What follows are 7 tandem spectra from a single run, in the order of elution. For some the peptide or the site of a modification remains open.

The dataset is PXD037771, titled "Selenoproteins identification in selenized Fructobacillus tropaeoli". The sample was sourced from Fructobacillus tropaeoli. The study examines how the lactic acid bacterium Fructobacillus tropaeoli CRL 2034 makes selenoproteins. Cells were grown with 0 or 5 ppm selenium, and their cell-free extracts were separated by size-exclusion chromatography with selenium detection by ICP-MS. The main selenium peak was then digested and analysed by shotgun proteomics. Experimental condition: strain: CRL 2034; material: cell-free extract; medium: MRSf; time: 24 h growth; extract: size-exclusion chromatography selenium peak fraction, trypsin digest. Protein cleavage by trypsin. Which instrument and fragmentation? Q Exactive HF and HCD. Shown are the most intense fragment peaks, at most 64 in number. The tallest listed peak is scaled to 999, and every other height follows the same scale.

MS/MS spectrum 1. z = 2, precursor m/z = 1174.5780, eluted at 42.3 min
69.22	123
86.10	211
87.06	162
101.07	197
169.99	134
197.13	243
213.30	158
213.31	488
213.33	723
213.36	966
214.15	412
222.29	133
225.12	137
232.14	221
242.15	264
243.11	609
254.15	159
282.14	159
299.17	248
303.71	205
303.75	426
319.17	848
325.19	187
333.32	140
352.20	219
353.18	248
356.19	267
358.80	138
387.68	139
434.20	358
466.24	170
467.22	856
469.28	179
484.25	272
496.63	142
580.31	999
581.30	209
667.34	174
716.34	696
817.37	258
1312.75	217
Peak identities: y2 = 232.14; y3 = 319.17; y4 = 434.20; y7 = 716.34; y8 = 817.37; b2 = 242.15; b3 = 299.17; b5 = 484.25; b2-NH3 = 225.12; b3-NH3 = 282.14; b4-H2O = 352.20; b4-NH3 = 353.18; b5-H2O = 466.24; b5-NH3 = 467.22; b6-NH3 = 580.31; b7-NH3 = 667.34; a1 = 101.07; a2 = 214.15; internal GAN = 243.11; internal LGAN = 356.19; imm(L/I) = 86.10; imm(N) = 87.06
Best hit: QLGANLSTSVGNTSTVTPNADSGR with an M+1 precursor
Est. probability: 90%

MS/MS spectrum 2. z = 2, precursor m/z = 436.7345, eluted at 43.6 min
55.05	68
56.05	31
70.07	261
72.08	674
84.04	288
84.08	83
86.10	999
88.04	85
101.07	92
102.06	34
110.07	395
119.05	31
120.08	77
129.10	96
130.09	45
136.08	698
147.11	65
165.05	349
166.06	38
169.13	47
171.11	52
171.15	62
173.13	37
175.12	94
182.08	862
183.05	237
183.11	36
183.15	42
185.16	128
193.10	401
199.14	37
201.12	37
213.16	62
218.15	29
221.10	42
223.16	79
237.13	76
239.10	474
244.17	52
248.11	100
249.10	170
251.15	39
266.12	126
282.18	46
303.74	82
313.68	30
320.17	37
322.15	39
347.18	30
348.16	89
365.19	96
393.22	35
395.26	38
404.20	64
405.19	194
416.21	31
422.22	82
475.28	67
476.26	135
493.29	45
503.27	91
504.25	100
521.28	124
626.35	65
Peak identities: y1 = 182.08; y2 = 239.10; b2 = 266.12; b3 = 365.19; b4 = 422.22; b5 = 521.28; b2-H2O = 248.11; b2-NH3 = 249.10; b3-H2O = 347.18; b3-NH3 = 348.16; b4-H2O = 404.20; b4-NH3 = 405.19; b5-H2O = 503.27; b5-NH3 = 504.25; a1 = 101.07; a5 = 493.29; internal LG = 171.11; internal VL-CO = 185.16; internal VL = 213.16; internal HV = 237.13; internal HVGV = 393.22; imm(V) = 72.08; imm(Q-NH3) = 84.04; imm(L/I) = 86.10; imm(H) = 110.07; imm(Y) = 136.08
Best hit: QHVGVLGY
Est. probability: 99%

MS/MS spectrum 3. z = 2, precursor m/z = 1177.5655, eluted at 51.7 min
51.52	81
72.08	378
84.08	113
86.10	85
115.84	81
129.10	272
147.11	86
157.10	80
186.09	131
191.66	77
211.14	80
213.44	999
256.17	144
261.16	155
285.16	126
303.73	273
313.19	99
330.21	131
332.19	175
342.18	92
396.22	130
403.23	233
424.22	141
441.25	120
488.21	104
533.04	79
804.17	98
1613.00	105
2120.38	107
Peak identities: y1 = 147.11; y2 = 261.16; y3 = 332.19; y4 = 403.23; b2 = 157.10; b3 = 256.17; b4 = 313.19; b5 = 441.25; b5-NH3 = 424.22; a2 = 129.10; internal GQ = 186.09; internal VGQ = 285.16; internal GVGQ = 342.18; imm(V) = 72.08; imm(K-NH3) = 84.08; imm(L/I) = 86.10
Best hit: VGVGQYTSMAVNN[Deamidated]ISLSNDAANK
Est. probability: 35%
Next best: VGVGQYTSMAVN[Deamidated]NISLSNDAANK (30%); VGVGQYTSMAVNNISLSN[Deamidated]DAANK (25%)

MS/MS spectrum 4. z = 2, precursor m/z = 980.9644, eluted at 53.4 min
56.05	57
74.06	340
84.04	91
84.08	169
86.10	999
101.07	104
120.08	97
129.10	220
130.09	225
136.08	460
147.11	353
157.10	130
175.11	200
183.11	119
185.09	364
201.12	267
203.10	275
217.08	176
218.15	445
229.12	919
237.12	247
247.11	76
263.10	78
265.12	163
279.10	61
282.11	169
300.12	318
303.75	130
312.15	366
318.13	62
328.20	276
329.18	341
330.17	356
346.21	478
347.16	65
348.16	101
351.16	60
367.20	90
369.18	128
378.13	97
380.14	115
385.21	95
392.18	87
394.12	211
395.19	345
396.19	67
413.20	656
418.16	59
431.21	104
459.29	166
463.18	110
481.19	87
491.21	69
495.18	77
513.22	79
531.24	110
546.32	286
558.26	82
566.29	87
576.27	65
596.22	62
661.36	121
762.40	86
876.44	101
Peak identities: y1 = 147.11; y2 = 218.15; y3 = 346.21; y4 = 459.29; y5 = 546.32; y6 = 661.36; y7 = 762.40; y8 = 876.44; b2 = 229.12; b3 = 330.17; b4 = 431.21; y1-H2O = 129.10; y1-NH3 = 130.09; y3-H2O = 328.20; y3-NH3 = 329.18; b3-H2O = 312.15; b4-H2O = 413.20; b5-H2O = 576.27; a2 = 201.12; internal TT-CO = 175.11; internal TT-H2O = 185.09; internal TT = 203.10; internal DT = 217.08; internal TY-CO = 237.12; internal TY-H2O = 247.11; internal DF = 263.10; internal TY = 265.12; internal YD = 279.10; internal DTT-H2O = 300.12; internal DTT = 318.13; internal DDF = 378.13; internal TYD = 380.14; internal YDD = 394.12; internal NTDS = 418.16; internal DTTY = 481.19; internal DDFI = 491.21; internal TYDD = 495.18; imm(T) = 74.06; imm(Q-NH3) = 84.04; imm(K-NH3) = 84.08; imm(L/I) = 86.10; imm(Q) = 101.07; imm(F) = 120.08; imm(Y) = 136.08
Best hit: LDTTYDDFINTDSIQAK with an M+1 precursor
Est. probability: 99%

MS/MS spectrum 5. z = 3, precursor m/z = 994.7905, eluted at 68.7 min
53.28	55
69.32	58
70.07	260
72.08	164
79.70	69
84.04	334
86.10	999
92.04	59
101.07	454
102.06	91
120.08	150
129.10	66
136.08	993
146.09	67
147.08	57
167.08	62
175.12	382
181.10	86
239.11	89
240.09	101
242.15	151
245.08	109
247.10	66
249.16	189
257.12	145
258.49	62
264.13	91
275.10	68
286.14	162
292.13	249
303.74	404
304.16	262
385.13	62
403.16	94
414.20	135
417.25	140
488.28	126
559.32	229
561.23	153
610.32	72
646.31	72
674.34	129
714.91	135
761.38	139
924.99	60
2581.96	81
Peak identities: y1 = 175.12; y2 = 304.16; y3 = 417.25; y4 = 488.28; y5 = 559.32; y6 = 674.34; y7 = 761.38; b3 = 286.14; b4 = 414.20; b5 = 561.23; b6-CH4SO = 610.32; internal LQ = 242.15; internal DE = 245.08; internal QQ = 257.12; internal YQ-CO = 264.13; internal YQ = 292.13; imm(E-H2O) = 84.04; imm(L/I) = 86.10; imm(Q) = 101.07; imm(E) = 102.06; imm(F) = 120.08; imm(Y) = 136.08
Best hit: GDLQM[Oxidation]LGATTFDEYQQYIESDAALER with an M+2 precursor
Est. probability: 90%

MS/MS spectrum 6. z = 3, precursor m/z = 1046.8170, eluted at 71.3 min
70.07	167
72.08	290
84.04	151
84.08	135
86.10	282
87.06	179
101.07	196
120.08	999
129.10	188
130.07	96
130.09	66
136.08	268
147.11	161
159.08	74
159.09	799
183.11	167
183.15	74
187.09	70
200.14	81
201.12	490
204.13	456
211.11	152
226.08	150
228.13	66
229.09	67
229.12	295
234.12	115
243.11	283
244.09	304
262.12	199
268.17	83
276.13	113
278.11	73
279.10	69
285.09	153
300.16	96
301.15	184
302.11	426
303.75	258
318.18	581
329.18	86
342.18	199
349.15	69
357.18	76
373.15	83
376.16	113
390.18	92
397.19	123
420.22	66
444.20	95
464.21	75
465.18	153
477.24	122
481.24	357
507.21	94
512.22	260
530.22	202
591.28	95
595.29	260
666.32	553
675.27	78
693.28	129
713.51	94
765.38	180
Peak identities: y1 = 147.11; y2 = 204.13; y3 = 318.18; y4 = 481.24; y5 = 595.29; y6 = 666.32; y7 = 765.38; b2 = 229.12; b4 = 530.22; b5 = 693.28; y1-H2O = 129.10; y1-NH3 = 130.09; y3-NH3 = 301.15; y4-NH3 = 464.21; b2-H2O = 211.11; b3-H2O = 397.19; b4-H2O = 512.22; b5-H2O = 675.27; a2 = 201.12; internal VQ-CO = 200.14; internal VQ = 228.13; internal NN = 229.09; internal NF-CO = 234.12; internal QN = 243.11; internal NF = 262.12; internal FQ = 276.13; internal NY = 278.11; internal DY = 279.10; internal WD = 302.11; internal VQN = 342.18; internal ANY = 349.15; internal FNN = 376.16; internal QNF = 390.18; internal WDY = 465.18; imm(V) = 72.08; imm(E-H2O) = 84.04; imm(K-NH3) = 84.08; imm(N) = 87.06; imm(Q) = 101.07; imm(F) = 120.08; imm(Y) = 136.08; imm(W) = 159.09
Best hit: EVWDYVQNFAEFNNFQNQVVANYNGK with an M+1 precursor
Est. probability: 55%
Next best: EVWDYVQNFAEFNN[Deamidated]FQNQVVANYNGK (10%); EVWDYVQNFAEFNNFQN[Deamidated]QVVANYNGK (5%); EVWDYVQN[Deamidated]FAEFNNFQNQVVANYNGK (5%); other (25%)

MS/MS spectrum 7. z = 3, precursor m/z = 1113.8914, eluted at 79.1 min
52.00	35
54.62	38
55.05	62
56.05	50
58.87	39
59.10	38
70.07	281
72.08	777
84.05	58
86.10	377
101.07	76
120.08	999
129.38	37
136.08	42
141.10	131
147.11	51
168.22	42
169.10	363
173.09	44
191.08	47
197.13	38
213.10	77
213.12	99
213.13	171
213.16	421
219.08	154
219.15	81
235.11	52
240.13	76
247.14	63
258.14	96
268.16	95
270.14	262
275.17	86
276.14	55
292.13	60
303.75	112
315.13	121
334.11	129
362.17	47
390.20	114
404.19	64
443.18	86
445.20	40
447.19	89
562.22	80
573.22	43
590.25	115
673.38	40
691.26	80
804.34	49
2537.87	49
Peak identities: y1 = 147.11; y2 = 275.17; y3 = 390.20; b2 = 219.08; b3 = 334.11; b4 = 447.19; b5 = 562.22; b6 = 691.26; b7 = 804.34; y2-NH3 = 258.14; a2 = 191.08; internal PA-CO = 141.10; internal PA = 169.10; internal AT = 173.09; internal FV-CO = 219.15; internal FV = 247.14; internal PAT = 270.14; internal QAD = 315.13; internal DFV = 362.17; internal FQQ = 404.19; internal QQAD = 443.18; imm(P) = 70.07; imm(V) = 72.08; imm(E-H2O) = 84.05; imm(L/I) = 86.10; imm(Q) = 101.07; imm(F) = 120.08
Best hit: M[Oxidation]ADLDEIFQQADFVVSALPATPSTTGLIDQK with an M+2 precursor
Est. probability: 90%